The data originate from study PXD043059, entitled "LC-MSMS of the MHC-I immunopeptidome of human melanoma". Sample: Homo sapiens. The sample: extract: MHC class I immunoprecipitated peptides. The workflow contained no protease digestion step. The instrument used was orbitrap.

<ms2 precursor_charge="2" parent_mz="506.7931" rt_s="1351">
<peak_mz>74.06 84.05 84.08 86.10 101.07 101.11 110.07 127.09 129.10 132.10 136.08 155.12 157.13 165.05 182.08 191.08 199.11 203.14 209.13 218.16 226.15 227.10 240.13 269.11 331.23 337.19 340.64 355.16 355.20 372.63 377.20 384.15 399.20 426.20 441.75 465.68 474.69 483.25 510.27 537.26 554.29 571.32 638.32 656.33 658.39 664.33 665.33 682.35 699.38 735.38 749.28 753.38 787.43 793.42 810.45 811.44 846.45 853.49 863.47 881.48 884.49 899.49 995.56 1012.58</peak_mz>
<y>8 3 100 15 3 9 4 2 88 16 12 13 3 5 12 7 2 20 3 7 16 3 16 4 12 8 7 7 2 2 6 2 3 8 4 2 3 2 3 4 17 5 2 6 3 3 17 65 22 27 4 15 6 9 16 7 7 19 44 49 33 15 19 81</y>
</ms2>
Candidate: KPEQAQKAL
Match probability: 99%
Mods: none; Molecular formula: C44H77N13O14; Calculated monoisotopic mass: 1011.5713 Da; Precursor error: +0.3 ppm; Backbone bonds with an ion: 8 of 8
Peak assignments: immonium E-H2O = 84.05; immonium K-NH3 = 84.08; immonium L/I = 86.10; immonium Q = 101.07; a1 = 101.11; y1 = 132.10; y2 = 203.14; b2-NH3 = 209.13; b2 = 226.15; y3 = 331.23; b3-H2O = 337.19; internal-PEQ = 355.16; b3 = 355.20; internal-PEQA = 426.20; b4 = 483.25; b5-NH3 = 537.26; b5 = 554.29; y6 = 658.39; b6-NH3 = 665.33; b6 = 682.35; y7 = 787.43; b7-NH3 = 793.42; b7 = 810.45; a8 = 853.49; b8-H2O = 863.47; b8 = 881.48; y8 = 884.49; prec = 1012.58